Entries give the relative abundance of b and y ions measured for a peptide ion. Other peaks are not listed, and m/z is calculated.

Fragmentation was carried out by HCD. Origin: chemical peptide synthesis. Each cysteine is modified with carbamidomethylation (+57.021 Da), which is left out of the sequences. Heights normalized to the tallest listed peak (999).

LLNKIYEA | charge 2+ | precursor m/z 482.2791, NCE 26
219.098 80 y2
227.175 400 b2
341.218 40 b3
382.161 40 y3
425.737 20 y7^2
437.755 50 b7^2
469.313 140 b4
495.245 30 y4
582.397 130 b5
623.340 90 y5
737.383 999 y6
745.461 160 b6
850.467 330 y7
874.503 180 b7

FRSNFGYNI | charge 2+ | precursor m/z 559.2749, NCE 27
132.102 180 y1
246.145 380 y2
304.177 60 b2
355.174 80 b6^2
391.209 10 b3
409.208 30 y3
436.706 70 b7^2
466.230 10 y4
493.728 60 b8^2
505.252 120 b4
652.320 250 b5
709.342 779 b6
872.405 999 b7
986.448 539 b8

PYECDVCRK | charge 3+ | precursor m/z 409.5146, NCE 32
147.113 90 y1
232.126 60 y3^2
261.123 290 b2
281.660 360 y4^2
303.214 140 y2
339.174 50 y5^2
390.166 220 b3
419.189 440 y6^2
463.245 999 y3
483.710 230 y7^2
550.197 70 b4
562.313 509 y4
565.242 360 y8^2
665.224 180 b5
677.340 470 y5
837.371 689 y6
966.413 200 y7

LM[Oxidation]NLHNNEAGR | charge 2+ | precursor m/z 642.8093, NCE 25
232.140 122 y2
261.127 216 b2
303.178 243 y3
375.170 378 b3
399.186 95 y7^2
455.728 108 y8^2
488.254 203 b4
512.750 432 y9^2
546.263 216 y5
586.267 540 y10^2
625.313 243 b5
660.306 648 y6
739.356 81 b6
797.365 999 y7
910.449 203 y8
982.441 175 b8
1024.492 554 y9

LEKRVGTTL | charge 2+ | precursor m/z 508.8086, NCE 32
132.102 207 y1
233.150 321 y2
243.134 264 b2
334.197 23 y3
387.745 402 y7^2
392.737 57 b7^2
443.261 333 b8^2
452.267 539 y8^2
490.287 34 y5
527.330 138 b4
626.398 92 b5
646.388 264 y6
683.420 115 b6
774.483 999 y7
784.468 184 b7
885.515 172 b8
903.526 620 y8

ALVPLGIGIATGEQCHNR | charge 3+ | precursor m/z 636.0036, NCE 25
175.119 10 y1
185.128 320 b2
284.197 120 b3
381.250 40 b4
422.180 10 y6^2
536.733 10 y9^2
551.355 30 b6
586.251 10 y4
593.275 10 y10^2
621.786 70 y11^2
678.328 20 y12^2
706.839 180 y13^2
763.381 60 y14^2
811.907 999 y15^2
861.441 80 y16^2
900.374 20 y7
1001.422 30 y8
1072.459 40 y9
1242.564 30 y11

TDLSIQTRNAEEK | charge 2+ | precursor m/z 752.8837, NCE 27
147.113 140 y1
217.082 80 b2
276.155 300 y2
330.166 80 b3
405.198 40 y3
417.198 80 b4
476.235 20 y4
530.282 20 b5
544.788 50 y9^2
550.788 30 b10^2
588.304 160 y10^2
590.278 40 y5
615.310 30 b11^2
644.846 999 y11^2
658.341 10 b6
679.831 40 b12^2
702.360 50 y12^2
746.379 60 y6
847.427 110 y7
915.489 30 b8
975.485 200 y8
1029.532 40 b9
1088.569 90 y9
1100.569 80 b10
1175.601 100 y10
1229.612 360 b11
1358.655 170 b12